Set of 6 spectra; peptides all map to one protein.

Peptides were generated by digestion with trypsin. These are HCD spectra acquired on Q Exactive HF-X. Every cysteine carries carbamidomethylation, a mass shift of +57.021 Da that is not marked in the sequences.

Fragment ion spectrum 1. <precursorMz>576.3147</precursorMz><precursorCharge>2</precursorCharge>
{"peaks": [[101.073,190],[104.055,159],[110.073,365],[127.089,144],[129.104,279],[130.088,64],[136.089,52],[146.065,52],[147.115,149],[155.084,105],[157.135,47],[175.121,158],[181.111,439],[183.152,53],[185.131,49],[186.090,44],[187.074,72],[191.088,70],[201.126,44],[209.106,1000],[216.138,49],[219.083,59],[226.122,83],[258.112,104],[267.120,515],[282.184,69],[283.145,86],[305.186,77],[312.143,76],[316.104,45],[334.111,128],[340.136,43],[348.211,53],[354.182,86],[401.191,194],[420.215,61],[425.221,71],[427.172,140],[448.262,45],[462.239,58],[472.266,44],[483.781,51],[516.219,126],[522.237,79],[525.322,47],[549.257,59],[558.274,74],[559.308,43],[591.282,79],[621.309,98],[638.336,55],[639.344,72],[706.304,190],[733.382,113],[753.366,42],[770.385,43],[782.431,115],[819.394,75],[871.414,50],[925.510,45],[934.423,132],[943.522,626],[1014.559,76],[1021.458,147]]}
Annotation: y1 +K (147.115), y3 +GT (305.186), y4 +D (420.215), y5 +E (549.257), y7 +AI (733.382), y9 +PI (943.522), y9++ (472.266), y10 +A (1014.559), b2 +HA (209.106), y1-H2O (129.104), y1-NH3 (130.088), y9-H2O (925.510), a2 (181.111), internal API (282.184), internal PIAIED (639.344), H immonium (110.073)
Shortlist:
  HAPIAIEDGTK, probability 99%

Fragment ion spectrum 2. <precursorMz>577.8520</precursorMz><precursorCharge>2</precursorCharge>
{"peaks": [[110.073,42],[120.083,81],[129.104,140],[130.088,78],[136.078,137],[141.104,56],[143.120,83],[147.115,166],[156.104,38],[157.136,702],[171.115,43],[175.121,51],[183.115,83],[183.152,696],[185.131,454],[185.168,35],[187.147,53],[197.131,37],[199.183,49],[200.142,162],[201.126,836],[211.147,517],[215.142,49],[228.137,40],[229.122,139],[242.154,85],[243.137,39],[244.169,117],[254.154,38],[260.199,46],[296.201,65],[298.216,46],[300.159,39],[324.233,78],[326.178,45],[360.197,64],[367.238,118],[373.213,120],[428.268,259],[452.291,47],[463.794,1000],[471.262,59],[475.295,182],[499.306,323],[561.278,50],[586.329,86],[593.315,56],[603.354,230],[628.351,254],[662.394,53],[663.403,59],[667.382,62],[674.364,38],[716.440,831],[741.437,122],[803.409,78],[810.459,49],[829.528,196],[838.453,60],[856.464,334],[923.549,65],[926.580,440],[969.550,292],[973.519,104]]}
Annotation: y1 +K (147.115), y2 +L (260.199), y5 +GSA (475.295), y6 +Q (603.354), y7 +I (716.440), y8 +I (829.528), y9 +P (926.580), y9++ (463.794), b2 +DI (229.122), b3 +P (326.178), y1-H2O (129.104), y1-NH3 (130.088), y6-NH3 (586.329), b6-H2O (662.394), a2 (201.126), internal IPI (324.233), internal PIIQ (452.291)
Shortlist:
  DIPIIQGSALK, probability 99%

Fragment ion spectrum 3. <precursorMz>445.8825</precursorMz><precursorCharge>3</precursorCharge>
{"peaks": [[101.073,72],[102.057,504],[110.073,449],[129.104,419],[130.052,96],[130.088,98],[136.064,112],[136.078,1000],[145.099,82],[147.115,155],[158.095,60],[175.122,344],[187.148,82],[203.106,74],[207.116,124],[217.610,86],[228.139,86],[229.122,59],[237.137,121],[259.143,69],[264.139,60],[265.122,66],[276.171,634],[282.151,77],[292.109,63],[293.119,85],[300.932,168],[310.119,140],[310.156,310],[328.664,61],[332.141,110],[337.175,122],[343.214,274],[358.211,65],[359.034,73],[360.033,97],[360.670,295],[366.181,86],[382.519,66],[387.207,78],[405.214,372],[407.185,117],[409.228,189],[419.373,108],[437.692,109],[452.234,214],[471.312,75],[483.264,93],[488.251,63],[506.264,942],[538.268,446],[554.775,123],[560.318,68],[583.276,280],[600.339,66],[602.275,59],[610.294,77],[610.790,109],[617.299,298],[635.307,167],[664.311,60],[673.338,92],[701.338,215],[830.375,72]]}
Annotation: y1 +R (175.122), y2 +T (276.171), y3 +E (405.214), y4 +T (506.264), y5 +E (635.307), b3 +TAH (310.156), b4 +V (409.228), b5 +E (538.268), b6 +Y (701.338), b7 +E (830.375), y1-NH3 (158.095), y2-NH3 (259.143), y3-H2O (387.207), y4-H2O (488.251), y5-H2O (617.299), a2 (145.099), a6 (673.338), internal VE (229.122), internal HV (237.137), internal EY-CO (265.122), internal EY (293.119), internal HVE (366.181), E immonium (102.057), H immonium (110.073), Y immonium (136.078)
Shortlist:
  TAHVEYETETR, probability 99%

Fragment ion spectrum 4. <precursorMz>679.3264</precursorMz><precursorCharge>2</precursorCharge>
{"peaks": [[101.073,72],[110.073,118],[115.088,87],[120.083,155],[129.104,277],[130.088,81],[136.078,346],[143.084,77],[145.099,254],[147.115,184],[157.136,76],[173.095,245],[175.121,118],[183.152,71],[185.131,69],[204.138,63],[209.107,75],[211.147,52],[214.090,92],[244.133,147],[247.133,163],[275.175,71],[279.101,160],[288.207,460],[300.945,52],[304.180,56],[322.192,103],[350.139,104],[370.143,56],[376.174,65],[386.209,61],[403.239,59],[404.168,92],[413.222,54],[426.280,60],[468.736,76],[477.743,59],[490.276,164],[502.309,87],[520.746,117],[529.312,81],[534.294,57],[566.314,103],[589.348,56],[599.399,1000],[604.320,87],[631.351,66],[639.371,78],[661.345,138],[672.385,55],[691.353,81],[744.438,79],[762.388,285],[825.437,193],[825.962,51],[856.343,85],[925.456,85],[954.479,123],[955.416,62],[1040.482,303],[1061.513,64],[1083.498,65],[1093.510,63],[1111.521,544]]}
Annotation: y2 +ID (247.133), b6 (604.320), b7 +S (691.353), b8 +A (762.388), b9 +Y (925.456), b10 +D (1040.482), b10++ (520.746), b11 +A (1111.521), b11-H2O (1093.510), internal AYD (350.139), F immonium (120.083), Y immonium (136.078)
Shortlist:
  KGFAEASAYDAID, probability 99%

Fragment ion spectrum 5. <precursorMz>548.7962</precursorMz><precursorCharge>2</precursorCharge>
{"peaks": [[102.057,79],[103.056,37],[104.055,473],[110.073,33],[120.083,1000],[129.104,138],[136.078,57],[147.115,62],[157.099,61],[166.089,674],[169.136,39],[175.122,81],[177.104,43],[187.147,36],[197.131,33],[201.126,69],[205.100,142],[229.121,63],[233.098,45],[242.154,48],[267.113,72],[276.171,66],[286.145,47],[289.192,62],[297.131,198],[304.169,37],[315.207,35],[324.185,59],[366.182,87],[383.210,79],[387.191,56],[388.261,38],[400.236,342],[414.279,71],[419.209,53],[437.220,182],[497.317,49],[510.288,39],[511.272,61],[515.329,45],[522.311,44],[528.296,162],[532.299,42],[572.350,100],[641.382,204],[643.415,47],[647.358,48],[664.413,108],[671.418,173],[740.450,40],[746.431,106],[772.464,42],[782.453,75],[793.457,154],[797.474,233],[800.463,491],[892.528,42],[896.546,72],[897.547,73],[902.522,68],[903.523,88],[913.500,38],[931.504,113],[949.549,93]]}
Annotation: y1 +F (166.089), y2 +M (297.131), b3 +KSV (315.207), b4 +V (414.279), b5 +T (515.329), b6 +G (572.350), b7 +V (671.418), b8 +E (800.463), b9 +M (931.504), b5-H2O (497.317), b8-H2O (782.453), b9-H2O (913.500), a8 (772.464), internal GV-CO (129.104), internal GV (157.099), internal VT (201.126), internal VE (229.121), internal GVE (286.145), internal TGVE (387.191), E immonium (102.057), M immonium (104.055), F immonium (120.083)
Shortlist:
  KSVVTGVEMF, probability 99%

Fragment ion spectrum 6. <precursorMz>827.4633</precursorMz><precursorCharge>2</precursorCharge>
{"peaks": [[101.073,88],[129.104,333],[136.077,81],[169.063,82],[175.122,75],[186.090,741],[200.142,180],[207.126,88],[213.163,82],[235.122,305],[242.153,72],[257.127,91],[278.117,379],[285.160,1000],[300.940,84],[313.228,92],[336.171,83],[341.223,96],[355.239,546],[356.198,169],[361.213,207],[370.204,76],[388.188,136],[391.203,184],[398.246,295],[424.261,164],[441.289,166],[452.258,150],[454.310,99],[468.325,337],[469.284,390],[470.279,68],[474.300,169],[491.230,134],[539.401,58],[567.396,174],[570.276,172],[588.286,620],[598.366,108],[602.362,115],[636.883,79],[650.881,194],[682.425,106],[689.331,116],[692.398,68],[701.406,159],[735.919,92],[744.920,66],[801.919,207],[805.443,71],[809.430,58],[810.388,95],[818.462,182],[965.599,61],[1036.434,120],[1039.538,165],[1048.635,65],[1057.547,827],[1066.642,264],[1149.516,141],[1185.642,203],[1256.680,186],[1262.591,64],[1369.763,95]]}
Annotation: y4 (491.230), y5 +P (588.286), y6 +T (689.331), y10 (1057.547), y11 +K (1185.642), y12 +A (1256.680), y13 +L (1369.763), b2 +GQ (186.090), b3 +V (285.160), b4 +L (398.246), b5 +A (469.284), b10 (965.599), b11 +T (1066.642), b13++ +PH (650.881), b14++ +T (701.406), b15++ +S (744.920), y5-H2O (570.276), y10-H2O (1039.538), b2-NH3 (169.063), b5-NH3 (452.258), b11-H2O (1048.635), b14-H2O++ (692.398), b15-H2O++ (735.919), a5 (441.289), prec-H2O++ (818.462), internal AK (200.142), internal PH-CO (207.126), internal VL (213.163), internal PH (235.122), internal LAK (313.228), internal TPH (336.171), internal QVL (341.223), Q immonium (101.073)
Shortlist:
  GQVLAKPGTITPHTSF, probability 99%

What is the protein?
Elongation factor Tu (tuf, A0A1D2KGU1, Brochothrix thermosphacta).

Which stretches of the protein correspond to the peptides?
KGFAEASAYDAID (39-51), TAHVEYETETR (65-75), DIPIIQGSALK (167-177), KSVVTGVEMF (253-262), GQVLAKPGTITPHTSF (290-305), HAPIAIEDGTK (364-374).

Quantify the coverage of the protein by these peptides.
18% of the sequence (72 out of 394 residues).